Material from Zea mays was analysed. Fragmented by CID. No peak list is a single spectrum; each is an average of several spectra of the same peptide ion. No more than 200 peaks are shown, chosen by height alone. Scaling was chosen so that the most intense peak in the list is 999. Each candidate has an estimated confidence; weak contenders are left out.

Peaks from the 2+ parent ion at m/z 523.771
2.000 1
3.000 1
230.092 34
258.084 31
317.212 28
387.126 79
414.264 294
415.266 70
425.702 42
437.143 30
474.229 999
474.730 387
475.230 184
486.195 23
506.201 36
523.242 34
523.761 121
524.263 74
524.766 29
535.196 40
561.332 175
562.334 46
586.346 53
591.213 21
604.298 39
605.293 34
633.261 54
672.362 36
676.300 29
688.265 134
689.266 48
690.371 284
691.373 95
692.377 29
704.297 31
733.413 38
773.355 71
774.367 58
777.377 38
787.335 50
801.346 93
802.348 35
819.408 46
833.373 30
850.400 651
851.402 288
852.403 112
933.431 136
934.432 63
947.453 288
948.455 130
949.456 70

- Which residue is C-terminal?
  Lysine [K].

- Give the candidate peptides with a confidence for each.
  VPC[Carbamidomethyl]EFPGLK (confidence 99%)

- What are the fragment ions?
  230.092,internal PC[Carbamidomethyl]-CO
258.084,internal PC[Carbamidomethyl]
317.212,y(3)+
387.126,internal PC[Carbamidomethyl]E
414.264,y(4)+
415.266,y(4)+ isotope
425.702,y(7)++
437.143,internal C[Carbamidomethyl]EF
474.229,y(8)++
474.730,y(8)++ isotope
475.230,y(8)++ 2nd isotope
486.195,b(4)+
523.761,prec++
524.263,prec++ isotope
524.766,prec++ 2nd isotope
561.332,y(5)+
562.334,y(5)+ isotope
633.261,b(5)+
672.362,y(6)-H2O+
688.265,internal PC[Carbamidomethyl]EFPG
689.266,internal PC[Carbamidomethyl]EFPG isotope
690.371,y(6)+
691.373,y(6)+ isotope
692.377,y(6)+ 2nd isotope
787.335,b(7)+
833.373,y(7)-NH3+
850.400,y(7)+
851.402,y(7)+ isotope
852.403,y(7)+ 2nd isotope
947.453,y(8)+
948.455,y(8)+ isotope
949.456,y(8)+ 2nd isotope

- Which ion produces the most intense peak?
  The signal at m/z 474.229 is annotated y(8)++: the last 8 residues (PCEFPGLK), charge 2+.

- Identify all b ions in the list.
  b4, b5 and b7.

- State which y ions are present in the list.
  y3, y4, y5, y6, y7 and y8.